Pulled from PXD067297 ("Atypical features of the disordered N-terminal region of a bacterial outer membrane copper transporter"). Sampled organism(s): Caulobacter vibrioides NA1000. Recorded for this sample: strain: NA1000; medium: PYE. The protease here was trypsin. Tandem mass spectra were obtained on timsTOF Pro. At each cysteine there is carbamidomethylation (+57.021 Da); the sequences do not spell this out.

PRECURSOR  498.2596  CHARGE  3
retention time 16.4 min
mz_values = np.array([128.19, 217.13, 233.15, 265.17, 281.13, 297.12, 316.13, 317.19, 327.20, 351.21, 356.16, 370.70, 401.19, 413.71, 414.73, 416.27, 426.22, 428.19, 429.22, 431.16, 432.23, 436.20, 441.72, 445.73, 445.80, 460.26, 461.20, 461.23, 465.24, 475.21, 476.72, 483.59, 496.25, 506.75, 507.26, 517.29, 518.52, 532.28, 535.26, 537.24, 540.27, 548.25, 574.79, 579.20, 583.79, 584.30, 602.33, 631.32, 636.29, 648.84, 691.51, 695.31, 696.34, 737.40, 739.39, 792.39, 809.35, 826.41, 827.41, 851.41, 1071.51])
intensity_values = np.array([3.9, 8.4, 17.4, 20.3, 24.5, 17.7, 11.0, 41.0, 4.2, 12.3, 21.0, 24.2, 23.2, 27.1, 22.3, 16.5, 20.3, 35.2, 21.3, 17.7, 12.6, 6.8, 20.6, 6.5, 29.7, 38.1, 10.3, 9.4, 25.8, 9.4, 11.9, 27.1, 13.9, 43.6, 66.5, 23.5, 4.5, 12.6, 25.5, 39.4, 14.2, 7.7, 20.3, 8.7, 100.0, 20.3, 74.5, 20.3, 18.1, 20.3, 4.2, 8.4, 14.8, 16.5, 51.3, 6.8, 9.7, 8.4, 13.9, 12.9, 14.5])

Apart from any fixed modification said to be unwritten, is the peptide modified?
None to report.

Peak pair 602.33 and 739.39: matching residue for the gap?
Observed 137.06, residue mass 137.06, matched to histidine (H).

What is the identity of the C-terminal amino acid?
Residue: arginine (R).

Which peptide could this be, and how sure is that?
* TPKPGWSHADVAAR - 0.99

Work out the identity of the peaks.
317.19 y3, 327.20 b3, 413.71 y8^2, 416.27 y4, 428.19 PGWS internal, 432.23 y12^3, 506.75 y9^2, 535.26 y10^2, 574.79 y11-H2O^2, 583.79 y11^2, 602.33 y6, 636.29 PGWSHA internal, 739.39 y7, 826.41 y8